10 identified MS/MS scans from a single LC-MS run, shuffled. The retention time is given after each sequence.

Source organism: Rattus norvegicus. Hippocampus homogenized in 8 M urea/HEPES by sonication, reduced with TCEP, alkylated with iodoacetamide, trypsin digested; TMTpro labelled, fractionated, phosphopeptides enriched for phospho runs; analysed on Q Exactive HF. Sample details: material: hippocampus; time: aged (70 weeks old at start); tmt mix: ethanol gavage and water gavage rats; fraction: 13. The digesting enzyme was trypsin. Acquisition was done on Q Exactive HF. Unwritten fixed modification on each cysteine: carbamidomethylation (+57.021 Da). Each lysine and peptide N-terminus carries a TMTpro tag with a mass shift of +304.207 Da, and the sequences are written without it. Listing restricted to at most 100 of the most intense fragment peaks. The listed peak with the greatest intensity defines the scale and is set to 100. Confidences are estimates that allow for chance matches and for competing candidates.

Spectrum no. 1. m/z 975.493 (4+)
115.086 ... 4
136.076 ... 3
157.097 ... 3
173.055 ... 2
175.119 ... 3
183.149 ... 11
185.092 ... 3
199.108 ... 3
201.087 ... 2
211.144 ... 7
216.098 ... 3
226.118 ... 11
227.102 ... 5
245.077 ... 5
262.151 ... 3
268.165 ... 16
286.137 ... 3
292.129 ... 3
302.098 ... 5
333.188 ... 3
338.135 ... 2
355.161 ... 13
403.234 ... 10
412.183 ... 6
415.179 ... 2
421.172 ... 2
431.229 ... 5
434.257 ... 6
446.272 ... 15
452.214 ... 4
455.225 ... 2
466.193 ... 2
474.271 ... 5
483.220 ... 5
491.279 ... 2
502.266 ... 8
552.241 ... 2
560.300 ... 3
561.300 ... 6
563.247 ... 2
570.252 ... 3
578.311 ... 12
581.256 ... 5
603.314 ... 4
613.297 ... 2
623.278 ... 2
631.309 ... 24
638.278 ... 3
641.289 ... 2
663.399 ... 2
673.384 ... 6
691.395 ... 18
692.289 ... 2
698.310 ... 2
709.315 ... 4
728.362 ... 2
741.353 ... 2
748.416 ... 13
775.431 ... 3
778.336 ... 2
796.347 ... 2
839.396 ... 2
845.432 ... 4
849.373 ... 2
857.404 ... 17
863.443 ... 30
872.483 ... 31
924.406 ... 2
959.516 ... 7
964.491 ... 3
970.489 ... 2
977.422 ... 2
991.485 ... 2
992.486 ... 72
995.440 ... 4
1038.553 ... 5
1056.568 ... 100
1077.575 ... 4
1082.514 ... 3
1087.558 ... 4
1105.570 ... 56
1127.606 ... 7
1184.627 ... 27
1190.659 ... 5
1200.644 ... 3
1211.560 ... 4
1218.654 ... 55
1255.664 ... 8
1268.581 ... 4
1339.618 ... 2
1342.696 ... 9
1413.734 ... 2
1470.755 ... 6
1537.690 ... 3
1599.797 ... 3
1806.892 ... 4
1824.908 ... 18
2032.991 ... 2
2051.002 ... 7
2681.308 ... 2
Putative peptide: EGSLGDELLPLGYAEPEPQEGASAGAPSPTLDLASR, probability 99%
Peaks accounted for: 136.076 [imm Y], 157.097 [internal PS-CO], 173.055 [internal GD], 175.119 [y1], 183.149 [internal LP-CO], 185.092 [internal PS], 199.108 [internal PT], 201.087 [internal AE], 211.144 [internal LP], 216.098 [internal GAS], 226.118 [internal PQ], 227.102 [internal EP], 245.077 [internal DE], 262.151 [y2], 268.165 [internal PLG], 292.129 [internal GYA], 302.098 [internal GDE], 333.188 [y3], 355.161 [internal EPQ], 412.183 [internal PQEG], 415.179 [internal LGDE], 421.172 [internal GYAE], 431.229 [internal PLGY], 434.257 [b1], 446.272 [y4], 452.214 [internal PEPQ], 483.220 [internal PQEGA], 491.279 [b2], 502.266 [internal PLGYA], 560.300 [b3-H2O], 561.300 [y5], 570.252 [internal PQEGAS], 578.311 [b3], 581.256 [internal PEPQE], 631.309 [internal PLGYAE], 638.278 [internal PEPQEG], 663.399 [a4], 673.384 [b4-H2O], 691.395 [b4], 748.416 [b5], 775.431 [y7], 845.432 [b6-H2O], 863.443 [b6], 872.483 [y8], 959.516 [y9], 964.491 [a7], 992.486 [b7], 1038.553 [y10-H2O], 1056.568 [y10], 1077.575 [a8], 1087.558 [b8-H2O], 1105.570 [b8], 1127.606 [y11], 1184.627 [y12], 1190.659 [a9], 1200.644 [b9-H2O], 1218.654 [b9], 1255.664 [y13], 1342.696 [y14], 1413.734 [y15], 1470.755 [y16], 1599.797 [y17], 1806.892 [y19-H2O], 1824.908 [y19], 2032.991 [y21-H2O], 2051.002 [y21], 2681.308 [y27]
Eluted at 95.7 min

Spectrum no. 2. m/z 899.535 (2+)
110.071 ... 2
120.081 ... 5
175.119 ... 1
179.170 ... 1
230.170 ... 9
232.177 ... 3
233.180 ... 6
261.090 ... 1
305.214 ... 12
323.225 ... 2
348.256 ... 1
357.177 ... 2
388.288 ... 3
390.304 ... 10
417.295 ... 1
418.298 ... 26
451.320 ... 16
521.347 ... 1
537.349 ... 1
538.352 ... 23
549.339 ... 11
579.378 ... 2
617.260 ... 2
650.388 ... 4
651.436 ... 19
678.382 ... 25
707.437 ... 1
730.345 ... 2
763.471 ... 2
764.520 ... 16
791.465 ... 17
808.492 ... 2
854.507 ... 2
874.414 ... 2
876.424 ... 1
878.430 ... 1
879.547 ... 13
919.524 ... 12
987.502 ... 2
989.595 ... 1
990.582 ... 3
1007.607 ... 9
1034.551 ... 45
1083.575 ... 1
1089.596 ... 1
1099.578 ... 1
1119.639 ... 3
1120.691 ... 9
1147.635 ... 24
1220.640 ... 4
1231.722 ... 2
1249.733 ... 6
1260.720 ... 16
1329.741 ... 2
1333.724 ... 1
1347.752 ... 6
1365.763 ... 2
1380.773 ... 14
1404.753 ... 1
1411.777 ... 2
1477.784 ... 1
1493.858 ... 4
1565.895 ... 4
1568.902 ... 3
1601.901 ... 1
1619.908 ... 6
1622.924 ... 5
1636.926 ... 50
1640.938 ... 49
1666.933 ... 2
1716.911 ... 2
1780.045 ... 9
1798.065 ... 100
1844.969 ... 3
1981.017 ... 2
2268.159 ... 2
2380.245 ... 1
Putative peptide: IMELQDILSK, probability 99%
Peaks accounted for: 261.090 [internal ME], 305.214 [cleaved tag], 357.177 [internal LQD], 390.304 [a1], 418.298 [b1], 451.320 [y1], 521.347 [a2], 538.352 [y2], 549.339 [b2], 650.388 [a3], 651.436 [y3], 678.382 [b3], 763.471 [a4], 764.520 [y4], 791.465 [b4], 879.547 [y5], 919.524 [b5], 989.595 [y6-H2O], 990.582 [y6-NH3], 1007.607 [y6], 1034.551 [b6], 1119.639 [a7], 1120.691 [y7], 1147.635 [b7], 1231.722 [y8-H2O], 1249.733 [y8], 1260.720 [b8], 1329.741 [b9-H2O], 1347.752 [b9], 1380.773 [y9], 1798.065 [precursor]
Eluted at 93.9 min

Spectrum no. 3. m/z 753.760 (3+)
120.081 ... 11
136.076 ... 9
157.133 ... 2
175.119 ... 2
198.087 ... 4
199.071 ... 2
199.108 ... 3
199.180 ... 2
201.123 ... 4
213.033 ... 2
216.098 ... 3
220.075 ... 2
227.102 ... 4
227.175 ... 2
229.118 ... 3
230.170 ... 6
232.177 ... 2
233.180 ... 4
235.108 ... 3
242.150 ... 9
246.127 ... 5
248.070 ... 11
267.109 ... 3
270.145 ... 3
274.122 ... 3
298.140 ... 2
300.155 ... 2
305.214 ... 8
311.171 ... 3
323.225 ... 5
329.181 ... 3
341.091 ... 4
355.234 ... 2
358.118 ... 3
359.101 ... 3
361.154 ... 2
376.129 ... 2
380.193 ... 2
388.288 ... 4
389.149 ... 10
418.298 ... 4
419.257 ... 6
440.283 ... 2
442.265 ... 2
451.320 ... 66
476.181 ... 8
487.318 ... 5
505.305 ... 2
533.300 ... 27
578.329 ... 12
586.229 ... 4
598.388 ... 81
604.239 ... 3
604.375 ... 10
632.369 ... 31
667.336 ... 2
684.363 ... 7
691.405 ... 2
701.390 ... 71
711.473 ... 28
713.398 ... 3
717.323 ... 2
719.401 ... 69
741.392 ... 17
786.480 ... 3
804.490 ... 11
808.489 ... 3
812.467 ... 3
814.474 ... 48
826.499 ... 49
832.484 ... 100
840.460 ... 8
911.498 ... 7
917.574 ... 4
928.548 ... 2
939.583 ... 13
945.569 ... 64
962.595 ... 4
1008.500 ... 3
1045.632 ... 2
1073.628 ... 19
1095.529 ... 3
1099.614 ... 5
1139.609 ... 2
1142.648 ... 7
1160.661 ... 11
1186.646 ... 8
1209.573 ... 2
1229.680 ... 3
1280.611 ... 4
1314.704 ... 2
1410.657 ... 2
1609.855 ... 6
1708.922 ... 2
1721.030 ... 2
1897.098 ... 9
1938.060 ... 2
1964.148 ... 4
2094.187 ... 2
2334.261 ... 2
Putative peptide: NNVSLLQSCIDLFK, probability 99%
Peaks accounted for: 120.081 [imm F], 198.087 [internal QS-H2O], 199.180 [internal LL-CO], 201.123 [internal SL], 216.098 [internal QS], 220.075 [internal SC-CO], 227.175 [internal LL], 229.118 [internal ID], 242.150 [internal LQ], 246.127 [internal CI-CO], 248.070 [internal SC], 274.122 [internal CI], 305.214 [cleaved tag], 311.171 [internal LQS-H2O], 329.181 [internal LQS], 355.234 [internal LLQ], 358.118 [internal QSC-H2O], 361.154 [internal SCI], 376.129 [internal QSC], 389.149 [internal CID], 419.257 [b1], 442.265 [internal SLLQ], 451.320 [y1], 476.181 [internal SCID], 505.305 [a2], 533.300 [b2], 598.388 [y2], 604.375 [a3], 632.369 [b3], 691.405 [a4], 701.390 [b4-H2O], 711.473 [y3], 719.401 [b4], 804.490 [a5], 808.489 [y4-H2O], 814.474 [b5-H2O], 826.499 [y4], 832.484 [b5], 917.574 [a6], 928.548 [b6-NH3], 939.583 [y5], 945.569 [b6], 1045.632 [a7], 1073.628 [b7], 1099.614 [y6], 1142.648 [b8-H2O], 1160.661 [b8], 1186.646 [y7], 1314.704 [y8]
Eluted at 92.7 min

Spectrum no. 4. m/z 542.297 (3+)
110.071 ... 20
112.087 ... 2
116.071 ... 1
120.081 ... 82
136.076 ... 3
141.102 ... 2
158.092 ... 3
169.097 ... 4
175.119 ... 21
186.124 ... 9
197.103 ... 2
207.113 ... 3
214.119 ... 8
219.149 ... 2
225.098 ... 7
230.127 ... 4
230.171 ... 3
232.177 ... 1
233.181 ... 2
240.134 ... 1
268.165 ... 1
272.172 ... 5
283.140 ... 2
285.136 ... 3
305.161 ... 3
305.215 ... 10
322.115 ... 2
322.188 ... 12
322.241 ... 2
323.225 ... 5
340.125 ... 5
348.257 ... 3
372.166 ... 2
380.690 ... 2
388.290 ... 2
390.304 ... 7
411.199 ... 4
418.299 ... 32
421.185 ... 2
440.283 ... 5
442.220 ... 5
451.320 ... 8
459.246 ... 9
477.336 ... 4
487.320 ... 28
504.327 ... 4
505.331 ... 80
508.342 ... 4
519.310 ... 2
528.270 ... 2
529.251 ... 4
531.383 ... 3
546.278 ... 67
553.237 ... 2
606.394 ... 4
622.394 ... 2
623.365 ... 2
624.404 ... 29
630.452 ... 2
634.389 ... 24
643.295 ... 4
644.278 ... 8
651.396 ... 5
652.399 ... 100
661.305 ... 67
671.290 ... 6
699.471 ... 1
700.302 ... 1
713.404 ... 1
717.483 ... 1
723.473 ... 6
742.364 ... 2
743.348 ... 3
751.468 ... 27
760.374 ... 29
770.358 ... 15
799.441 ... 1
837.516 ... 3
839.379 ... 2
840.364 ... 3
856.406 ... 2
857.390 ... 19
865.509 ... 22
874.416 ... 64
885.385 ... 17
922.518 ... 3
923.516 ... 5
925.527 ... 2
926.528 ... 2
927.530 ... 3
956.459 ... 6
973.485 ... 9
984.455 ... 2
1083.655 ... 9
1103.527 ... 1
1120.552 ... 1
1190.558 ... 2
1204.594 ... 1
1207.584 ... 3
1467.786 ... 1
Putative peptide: LSFVNVDSHFR, probability 99%
Peaks accounted for: 110.071 [imm H], 112.087 [imm R-NH3], 120.081 [imm F], 158.092 [y1-NH3], 175.119 [y1], 186.124 [internal VN-CO], 197.103 [internal SH-CO], 214.119 [internal VN], 225.098 [internal SH], 230.127 [y3^2], 285.136 [internal HF], 305.161 [y2-NH3], 305.215 [cleaved tag], 322.115 [internal DSH-H2O], 322.188 [y2], 340.125 [internal DSH], 372.166 [internal SHF], 380.690 [y6^2], 390.304 [a1], 418.299 [b1], 442.220 [y3-NH3], 459.246 [y3], 477.336 [a2], 487.320 [b2-H2O], 505.331 [b2], 528.270 [y4-H2O], 529.251 [y4-NH3], 546.278 [y4], 624.404 [a3], 634.389 [b3-H2O], 643.295 [y5-H2O], 644.278 [y5-NH3], 652.399 [b3], 661.305 [y5], 723.473 [a4], 742.364 [y6-H2O], 743.348 [y6-NH3], 751.468 [b4], 760.374 [y6], 837.516 [a5], 856.406 [y7-H2O], 857.390 [y7-NH3], 865.509 [b5], 874.416 [y7], 956.459 [y8-NH3], 973.485 [y8], 1103.527 [y9-NH3], 1120.552 [y9], 1190.558 [y10-NH3], 1207.584 [y10]
Eluted at 64.5 min

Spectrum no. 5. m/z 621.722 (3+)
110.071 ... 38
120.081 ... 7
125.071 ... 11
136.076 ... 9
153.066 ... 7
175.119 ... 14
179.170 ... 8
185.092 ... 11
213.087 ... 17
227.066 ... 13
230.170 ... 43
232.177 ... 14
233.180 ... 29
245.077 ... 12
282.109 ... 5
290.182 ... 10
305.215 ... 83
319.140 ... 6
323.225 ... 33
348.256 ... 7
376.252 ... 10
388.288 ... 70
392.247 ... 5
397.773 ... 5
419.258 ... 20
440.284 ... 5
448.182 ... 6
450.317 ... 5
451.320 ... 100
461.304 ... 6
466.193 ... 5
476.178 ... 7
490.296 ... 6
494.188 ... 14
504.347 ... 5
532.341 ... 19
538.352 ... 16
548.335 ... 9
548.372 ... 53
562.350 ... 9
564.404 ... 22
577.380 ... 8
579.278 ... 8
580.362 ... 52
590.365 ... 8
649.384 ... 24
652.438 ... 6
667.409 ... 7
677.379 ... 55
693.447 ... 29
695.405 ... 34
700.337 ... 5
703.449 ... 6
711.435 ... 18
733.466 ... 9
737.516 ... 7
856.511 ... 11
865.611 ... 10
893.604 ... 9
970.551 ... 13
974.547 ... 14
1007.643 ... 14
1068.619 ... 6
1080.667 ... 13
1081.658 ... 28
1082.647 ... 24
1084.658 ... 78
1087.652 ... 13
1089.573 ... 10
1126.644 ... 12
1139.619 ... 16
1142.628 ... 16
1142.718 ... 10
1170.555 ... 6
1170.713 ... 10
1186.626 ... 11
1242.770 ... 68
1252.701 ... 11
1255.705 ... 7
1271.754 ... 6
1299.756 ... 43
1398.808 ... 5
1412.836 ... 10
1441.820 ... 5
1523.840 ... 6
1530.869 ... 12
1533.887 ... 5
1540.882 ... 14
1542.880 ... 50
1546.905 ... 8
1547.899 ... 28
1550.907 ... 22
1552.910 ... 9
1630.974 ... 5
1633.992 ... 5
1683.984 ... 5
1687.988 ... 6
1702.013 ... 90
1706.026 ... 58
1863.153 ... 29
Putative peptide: KGVNYEIK, probability 99%
Peaks accounted for: 136.076 [imm Y], 305.215 [cleaved tag], 397.773 [b2^2], 451.320 [y1], 564.404 [y2], 693.447 [y3], 737.516 [b1], 856.511 [y4], 865.611 [a3], 893.604 [b3], 970.551 [y5], 1007.643 [b4], 1126.644 [y7], 1142.718 [a5], 1170.713 [b5], 1271.754 [a6], 1299.756 [b6], 1412.836 [b7], 1863.153 [precursor]
Eluted at 45.3 min

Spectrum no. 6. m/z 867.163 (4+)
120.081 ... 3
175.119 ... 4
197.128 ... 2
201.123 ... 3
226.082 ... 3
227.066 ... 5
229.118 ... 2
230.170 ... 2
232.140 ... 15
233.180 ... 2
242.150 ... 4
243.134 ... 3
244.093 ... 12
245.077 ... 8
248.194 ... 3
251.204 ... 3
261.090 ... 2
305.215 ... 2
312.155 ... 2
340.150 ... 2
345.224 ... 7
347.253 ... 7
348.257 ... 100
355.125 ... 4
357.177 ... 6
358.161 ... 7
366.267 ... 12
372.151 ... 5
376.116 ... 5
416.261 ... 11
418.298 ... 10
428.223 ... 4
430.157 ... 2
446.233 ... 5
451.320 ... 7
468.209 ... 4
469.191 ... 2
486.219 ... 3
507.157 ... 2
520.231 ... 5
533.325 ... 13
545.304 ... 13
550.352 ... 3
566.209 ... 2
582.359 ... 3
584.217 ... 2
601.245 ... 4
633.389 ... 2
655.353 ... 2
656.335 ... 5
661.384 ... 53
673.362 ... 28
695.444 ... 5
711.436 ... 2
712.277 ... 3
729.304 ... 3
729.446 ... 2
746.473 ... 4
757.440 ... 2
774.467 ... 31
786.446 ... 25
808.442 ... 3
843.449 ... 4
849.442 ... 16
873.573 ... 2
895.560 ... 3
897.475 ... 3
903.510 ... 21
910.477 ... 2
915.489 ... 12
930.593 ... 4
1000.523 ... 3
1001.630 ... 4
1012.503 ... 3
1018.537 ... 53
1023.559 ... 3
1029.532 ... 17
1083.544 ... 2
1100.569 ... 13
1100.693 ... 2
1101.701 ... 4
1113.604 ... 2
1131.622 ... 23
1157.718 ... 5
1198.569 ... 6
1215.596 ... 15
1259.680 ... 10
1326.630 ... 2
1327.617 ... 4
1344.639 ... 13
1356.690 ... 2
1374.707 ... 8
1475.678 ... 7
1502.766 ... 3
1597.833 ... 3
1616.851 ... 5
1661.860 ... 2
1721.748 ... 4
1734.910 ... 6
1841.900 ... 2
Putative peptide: IDQIEDLQDQLEDMMEDANEIQEALGR, probability 99%
Peaks accounted for: 175.119 [y1], 201.123 [internal DL-CO], 227.066 [internal ED-H2O], 229.118 [internal DL], 232.140 [y2], 242.150 [internal QI], 243.134 [internal IE], 244.093 [internal DQ], 245.077 [internal ED], 261.090 [internal ME], 305.215 [cleaved tag], 340.150 [internal IED-H2O], 345.224 [y3], 357.177 [internal DQI], 358.161 [internal IED], 372.151 [internal QDQ], 376.116 [internal EDM], 416.261 [y4], 418.298 [b1], 430.157 [internal EDAN], 486.219 [internal DQIE], 507.157 [internal EDMM], 533.325 [b2], 545.304 [y5], 633.389 [a3], 655.353 [y6-H2O], 656.335 [y6-NH3], 661.384 [b3], 673.362 [y6], 746.473 [a4], 757.440 [b4-NH3], 774.467 [b4], 786.446 [y7], 897.475 [y8-H2O], 903.510 [b5], 915.489 [y8], 1000.523 [b6-H2O], 1012.503 [y9-NH3], 1018.537 [b6], 1029.532 [y9], 1083.544 [y10-NH3], 1100.569 [y10], 1113.604 [b7-H2O], 1131.622 [b7], 1198.569 [y11-NH3], 1215.596 [y11], 1259.680 [b8], 1326.630 [y12-H2O], 1327.617 [y12-NH3], 1344.639 [y12], 1356.690 [b9-H2O], 1374.707 [b9], 1475.678 [y13], 1502.766 [b10], 1597.833 [b11-H2O], 1721.748 [y15], 1841.900 [b13-H2O]
Eluted at 107.0 min

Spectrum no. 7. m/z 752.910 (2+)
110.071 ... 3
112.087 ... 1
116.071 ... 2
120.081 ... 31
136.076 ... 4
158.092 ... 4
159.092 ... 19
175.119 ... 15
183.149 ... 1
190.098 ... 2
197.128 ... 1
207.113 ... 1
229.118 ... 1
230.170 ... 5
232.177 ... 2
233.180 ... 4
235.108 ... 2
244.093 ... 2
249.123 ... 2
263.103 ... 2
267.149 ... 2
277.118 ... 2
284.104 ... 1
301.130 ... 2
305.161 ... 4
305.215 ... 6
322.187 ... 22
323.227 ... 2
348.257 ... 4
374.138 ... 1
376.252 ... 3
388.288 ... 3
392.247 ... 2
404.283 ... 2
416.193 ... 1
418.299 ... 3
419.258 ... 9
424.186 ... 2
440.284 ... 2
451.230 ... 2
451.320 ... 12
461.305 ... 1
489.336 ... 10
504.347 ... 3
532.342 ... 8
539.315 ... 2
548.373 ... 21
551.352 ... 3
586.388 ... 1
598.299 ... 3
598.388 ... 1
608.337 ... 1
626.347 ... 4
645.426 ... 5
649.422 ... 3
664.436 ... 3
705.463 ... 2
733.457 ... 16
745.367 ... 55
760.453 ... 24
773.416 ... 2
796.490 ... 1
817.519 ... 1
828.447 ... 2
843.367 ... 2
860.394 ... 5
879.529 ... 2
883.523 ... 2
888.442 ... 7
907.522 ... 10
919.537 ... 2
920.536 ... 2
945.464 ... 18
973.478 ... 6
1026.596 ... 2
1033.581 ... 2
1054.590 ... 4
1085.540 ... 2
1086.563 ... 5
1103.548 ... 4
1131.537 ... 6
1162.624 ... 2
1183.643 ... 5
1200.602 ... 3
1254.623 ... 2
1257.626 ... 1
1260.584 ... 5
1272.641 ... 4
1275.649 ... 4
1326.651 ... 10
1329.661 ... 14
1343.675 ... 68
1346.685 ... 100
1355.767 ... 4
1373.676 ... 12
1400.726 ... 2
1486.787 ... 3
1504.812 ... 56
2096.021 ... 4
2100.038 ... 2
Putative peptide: NIIDFFEFR, probability 99%
Peaks accounted for: 112.087 [imm R-NH3], 120.081 [imm F], 158.092 [y1-NH3], 175.119 [y1], 305.161 [y2-NH3], 305.215 [cleaved tag], 322.187 [y2], 419.258 [b1], 424.186 [internal FFE], 451.230 [y3], 504.347 [a2], 532.342 [b2], 598.299 [y4], 645.426 [b3], 745.367 [y5], 760.453 [b4], 843.367 [y6-NH3], 860.394 [y6], 879.529 [a5], 907.522 [b5], 973.478 [y7], 1026.596 [a6], 1054.590 [b6], 1086.563 [y8], 1183.643 [b7], 1504.812 [precursor]
Eluted at 98.1 min

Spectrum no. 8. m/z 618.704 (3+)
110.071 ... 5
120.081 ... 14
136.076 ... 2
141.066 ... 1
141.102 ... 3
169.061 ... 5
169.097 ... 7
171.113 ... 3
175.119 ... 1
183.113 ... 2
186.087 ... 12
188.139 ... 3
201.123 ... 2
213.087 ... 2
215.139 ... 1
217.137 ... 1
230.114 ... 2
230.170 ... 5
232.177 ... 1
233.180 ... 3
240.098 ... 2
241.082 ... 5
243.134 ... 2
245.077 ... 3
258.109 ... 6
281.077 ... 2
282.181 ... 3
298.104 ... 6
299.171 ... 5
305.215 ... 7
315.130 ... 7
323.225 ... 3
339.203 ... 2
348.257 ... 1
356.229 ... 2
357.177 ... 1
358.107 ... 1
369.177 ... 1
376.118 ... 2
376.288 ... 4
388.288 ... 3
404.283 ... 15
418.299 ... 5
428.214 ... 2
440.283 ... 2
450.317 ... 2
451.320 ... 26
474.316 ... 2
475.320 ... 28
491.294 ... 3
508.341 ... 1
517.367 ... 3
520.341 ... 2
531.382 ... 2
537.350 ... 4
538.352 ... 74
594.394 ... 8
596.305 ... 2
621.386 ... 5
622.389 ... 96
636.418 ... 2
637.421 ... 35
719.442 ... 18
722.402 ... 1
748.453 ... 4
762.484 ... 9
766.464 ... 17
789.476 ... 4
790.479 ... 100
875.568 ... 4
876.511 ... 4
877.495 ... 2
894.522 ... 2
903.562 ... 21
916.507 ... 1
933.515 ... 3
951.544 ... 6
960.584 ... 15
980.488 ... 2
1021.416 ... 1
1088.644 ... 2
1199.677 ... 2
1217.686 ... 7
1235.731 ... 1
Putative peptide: VAFPALGQEVSK, probability 99%
Peaks accounted for: 120.081 [imm F], 141.102 [internal PA-CO], 169.097 [internal PA], 171.113 [internal LG], 186.087 [internal GQ], 230.114 [internal QE-CO], 240.098 [internal QE-H2O], 258.109 [internal QE], 282.181 [internal PAL], 299.171 [internal LGQ], 305.215 [cleaved tag], 315.130 [internal GQE], 339.203 [internal PALG], 357.177 [internal QEV], 376.288 [a1], 404.283 [b1], 428.214 [internal LGQE], 451.320 [y1], 475.320 [b2], 520.341 [y2-H2O], 538.352 [y2], 594.394 [a3], 596.305 [internal PALGQE], 622.389 [b3], 637.421 [y3], 719.442 [b4], 748.453 [y4-H2O], 762.484 [a5], 766.464 [y4], 790.479 [b5], 875.568 [a6], 876.511 [y5-H2O], 877.495 [y5-NH3], 894.522 [y5], 903.562 [b6], 951.544 [y6], 960.584 [b7], 1088.644 [b8], 1199.677 [b9-H2O], 1217.686 [b9]
Eluted at 77.7 min

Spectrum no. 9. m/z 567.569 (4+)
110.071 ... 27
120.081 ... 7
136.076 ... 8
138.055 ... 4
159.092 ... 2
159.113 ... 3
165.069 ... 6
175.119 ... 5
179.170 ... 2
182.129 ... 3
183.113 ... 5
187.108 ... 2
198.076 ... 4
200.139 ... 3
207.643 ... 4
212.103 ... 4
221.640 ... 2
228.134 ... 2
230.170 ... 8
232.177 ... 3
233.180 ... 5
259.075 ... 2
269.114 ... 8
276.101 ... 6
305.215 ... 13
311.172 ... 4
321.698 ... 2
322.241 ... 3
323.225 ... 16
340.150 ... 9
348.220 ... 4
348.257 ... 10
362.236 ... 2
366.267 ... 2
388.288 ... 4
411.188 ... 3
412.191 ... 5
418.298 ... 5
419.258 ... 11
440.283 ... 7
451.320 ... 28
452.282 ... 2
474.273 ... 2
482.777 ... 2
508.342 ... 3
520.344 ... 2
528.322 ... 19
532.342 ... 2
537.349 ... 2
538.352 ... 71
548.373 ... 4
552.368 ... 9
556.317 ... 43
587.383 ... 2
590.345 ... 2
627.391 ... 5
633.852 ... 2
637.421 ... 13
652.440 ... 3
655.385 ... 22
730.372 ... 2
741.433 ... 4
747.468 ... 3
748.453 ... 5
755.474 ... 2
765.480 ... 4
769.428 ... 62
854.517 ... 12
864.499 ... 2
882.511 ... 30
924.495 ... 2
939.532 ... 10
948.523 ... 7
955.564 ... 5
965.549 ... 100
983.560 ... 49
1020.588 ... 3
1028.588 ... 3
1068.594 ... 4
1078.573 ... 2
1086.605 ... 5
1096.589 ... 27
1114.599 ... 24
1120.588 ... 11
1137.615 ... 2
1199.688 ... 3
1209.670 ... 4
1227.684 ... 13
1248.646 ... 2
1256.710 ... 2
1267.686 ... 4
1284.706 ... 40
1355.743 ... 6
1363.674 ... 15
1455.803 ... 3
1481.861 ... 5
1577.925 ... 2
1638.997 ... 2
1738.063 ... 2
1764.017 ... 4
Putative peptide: GGHVNLTMLGAM(+15.99)QVSK, probability 98%
Peaks accounted for: 110.071 [imm H], 159.113 [internal VS-CO], 187.108 [internal VS], 200.139 [internal NL-CO], 228.134 [internal NL], 276.101 [internal M(+15.99)Q], 305.215 [cleaved tag], 362.236 [b1], 419.258 [b2], 451.320 [y1], 520.344 [y2-H2O], 528.322 [a3], 538.352 [y2], 556.317 [b3], 627.391 [a4], 633.852 [b10-H2O^2], 637.421 [y3], 655.385 [b4], 741.433 [a5], 747.468 [y4-H2O], 748.453 [y4-NH3], 765.480 [y4], 769.428 [b5], 854.517 [a6], 864.499 [b6-H2O], 882.511 [b6], 955.564 [a7], 965.549 [b7-H2O], 983.560 [b7], 1086.605 [a8], 1096.589 [b8-H2O], 1114.599 [b8], 1199.688 [a9], 1209.670 [b9-H2O], 1227.684 [b9], 1256.710 [a10], 1267.686 [b10-NH3], 1284.706 [b10], 1355.743 [b11]
Eluted at 57.6 min

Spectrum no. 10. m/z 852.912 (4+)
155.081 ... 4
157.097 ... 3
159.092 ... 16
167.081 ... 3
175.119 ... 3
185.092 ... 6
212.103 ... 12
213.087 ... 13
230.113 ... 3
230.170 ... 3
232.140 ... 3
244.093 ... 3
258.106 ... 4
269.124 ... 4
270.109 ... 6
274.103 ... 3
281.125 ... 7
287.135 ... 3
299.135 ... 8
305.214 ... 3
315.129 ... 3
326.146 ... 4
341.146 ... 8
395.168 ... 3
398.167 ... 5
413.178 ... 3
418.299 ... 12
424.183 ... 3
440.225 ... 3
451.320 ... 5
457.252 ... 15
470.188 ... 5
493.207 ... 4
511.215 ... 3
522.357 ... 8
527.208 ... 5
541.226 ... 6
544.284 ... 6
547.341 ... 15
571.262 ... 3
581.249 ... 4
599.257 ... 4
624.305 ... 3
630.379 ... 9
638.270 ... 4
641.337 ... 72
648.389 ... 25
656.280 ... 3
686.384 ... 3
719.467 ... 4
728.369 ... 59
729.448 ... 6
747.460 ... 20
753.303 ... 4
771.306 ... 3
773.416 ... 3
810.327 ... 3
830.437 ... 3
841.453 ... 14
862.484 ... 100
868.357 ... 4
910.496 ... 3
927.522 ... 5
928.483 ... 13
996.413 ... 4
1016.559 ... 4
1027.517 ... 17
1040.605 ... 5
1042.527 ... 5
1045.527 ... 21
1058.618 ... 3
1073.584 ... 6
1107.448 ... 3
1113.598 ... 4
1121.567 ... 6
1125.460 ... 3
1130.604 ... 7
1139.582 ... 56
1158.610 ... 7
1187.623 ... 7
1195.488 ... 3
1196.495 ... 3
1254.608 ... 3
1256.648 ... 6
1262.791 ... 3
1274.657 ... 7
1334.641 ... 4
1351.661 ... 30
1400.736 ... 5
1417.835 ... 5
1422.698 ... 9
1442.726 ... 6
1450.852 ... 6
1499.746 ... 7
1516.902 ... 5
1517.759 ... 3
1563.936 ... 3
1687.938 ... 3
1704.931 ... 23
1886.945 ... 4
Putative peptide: LETVDPGGGGSWGPDQEAPDPNSLSPSPQGR, probability 99%
Peaks accounted for: 155.081 [internal PG], 157.097 [internal SP-CO], 159.092 [imm W], 167.081 [internal SP-H2O], 175.119 [y1], 185.092 [internal SP], 212.103 [internal PN], 213.087 [internal DP], 232.140 [y2], 244.093 [internal DQ], 269.124 [internal PGGG], 270.109 [internal DPG], 281.125 [internal PNS-H2O], 299.135 [internal PNS], 305.214 [cleaved tag], 326.146 [internal PGGGG], 341.146 [internal PDQ], 398.167 [internal GPDQ], 413.178 [internal PGGGGS], 418.299 [b1], 424.183 [internal PDPN], 440.225 [y4-NH3], 457.252 [y4], 470.188 [internal PDQE], 511.215 [internal PDPNS], 541.226 [internal PDQEA], 544.284 [y5], 547.341 [b2], 624.305 [y6-NH3], 630.379 [b3-H2O], 641.337 [y6], 648.389 [b3], 719.467 [a4], 728.369 [y7], 729.448 [b4-H2O], 747.460 [b4], 841.453 [y8], 862.484 [b5], 928.483 [y9], 1016.559 [b7], 1042.527 [y10], 1073.584 [b8], 1121.567 [y11-H2O], 1130.604 [b9], 1139.582 [y11], 1187.623 [b10], 1254.608 [y12], 1256.648 [b11-H2O], 1274.657 [b11], 1334.641 [y13-NH3], 1351.661 [y13], 1422.698 [y14], 1442.726 [b12-H2O], 1499.746 [b13-H2O], 1517.759 [b13]
Eluted at 75.9 min